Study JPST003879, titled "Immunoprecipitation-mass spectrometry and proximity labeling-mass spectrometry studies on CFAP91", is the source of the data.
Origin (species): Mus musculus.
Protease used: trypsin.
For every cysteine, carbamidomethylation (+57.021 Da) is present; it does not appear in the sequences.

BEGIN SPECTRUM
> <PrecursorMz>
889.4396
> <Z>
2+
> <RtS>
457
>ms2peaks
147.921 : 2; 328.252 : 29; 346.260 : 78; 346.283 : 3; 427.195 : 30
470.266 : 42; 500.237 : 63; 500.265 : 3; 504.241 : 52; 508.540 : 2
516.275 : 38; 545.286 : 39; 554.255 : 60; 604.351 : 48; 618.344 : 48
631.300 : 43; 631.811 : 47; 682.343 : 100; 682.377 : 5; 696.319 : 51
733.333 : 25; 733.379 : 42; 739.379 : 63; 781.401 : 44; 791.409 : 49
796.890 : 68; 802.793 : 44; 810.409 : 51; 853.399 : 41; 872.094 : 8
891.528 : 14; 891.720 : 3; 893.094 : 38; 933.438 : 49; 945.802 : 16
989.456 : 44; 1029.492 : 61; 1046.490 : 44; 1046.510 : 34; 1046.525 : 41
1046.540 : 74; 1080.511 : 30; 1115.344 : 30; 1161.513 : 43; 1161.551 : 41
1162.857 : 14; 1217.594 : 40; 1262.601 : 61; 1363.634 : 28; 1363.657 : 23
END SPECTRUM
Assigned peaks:
ion	m/z
y6	733.379
y8 +AE	933.438
y9 +L	1046.540
y10 +N[Deamidated]	1161.551
y11 +T	1262.601
y11++	631.811
y12 +T	1363.657
y12++	682.343
b5	516.275
y9-NH3	1029.492
First choice: VSDLTTN[Deamidated]LAEEEEKAK (confidence 0.35)
Observed mass: 1776.865 Da